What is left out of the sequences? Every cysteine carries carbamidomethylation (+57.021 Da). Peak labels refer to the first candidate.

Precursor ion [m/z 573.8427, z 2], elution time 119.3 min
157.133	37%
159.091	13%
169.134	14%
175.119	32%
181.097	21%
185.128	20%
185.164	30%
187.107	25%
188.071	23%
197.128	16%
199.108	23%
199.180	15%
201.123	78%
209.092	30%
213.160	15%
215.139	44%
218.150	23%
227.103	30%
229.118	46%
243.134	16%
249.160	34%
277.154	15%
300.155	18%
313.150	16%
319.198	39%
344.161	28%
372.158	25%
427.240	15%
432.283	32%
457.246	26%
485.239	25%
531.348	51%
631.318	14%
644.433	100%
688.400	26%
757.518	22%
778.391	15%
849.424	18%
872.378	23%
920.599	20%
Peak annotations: 218.150 (y2+), 319.198 (y3+), 432.283 (y4+), 531.348 (y5+), 644.433 (y6+), 757.518 (y7+), 227.103 (b2+), 201.123 (y2-NH3+), 209.092 (b2-H2O+), 372.158 (b3-H2O+), 485.239 (b4-H2O+), 199.108 (a2+), 185.164 (int(LV-CO)), 197.128 (int(IT-H2O)), 213.160 (int(LV)), 215.139 (int(IT)), 249.160 (int(YL-CO)), 277.154 (int(YL))
Proposed sequence: EPYLLVITAK (99%)
Calculated mass: 1145.6696 Da
Bond coverage: 7 of 9
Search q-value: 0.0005
Species: Aquifex aeolicus
Termini: one end was not made by the enzyme
Order not shown by the fragments: E1-P2, A9-K10

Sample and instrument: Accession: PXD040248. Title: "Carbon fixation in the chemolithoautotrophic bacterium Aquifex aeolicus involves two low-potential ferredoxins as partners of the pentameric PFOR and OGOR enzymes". The specimen is from Aquifex aeolicus. Conditions of this sample: strain: VF5; material: cells; medium: SME mineral medium with thiosulfate under H2/CO2; time: late exponential phase; extract: total protein extract (5% SDS), S-Trap digestion. The protein sample was treated with trypsin for digestion. Fragment spectra were generated by HCD and measured on Q Exactive.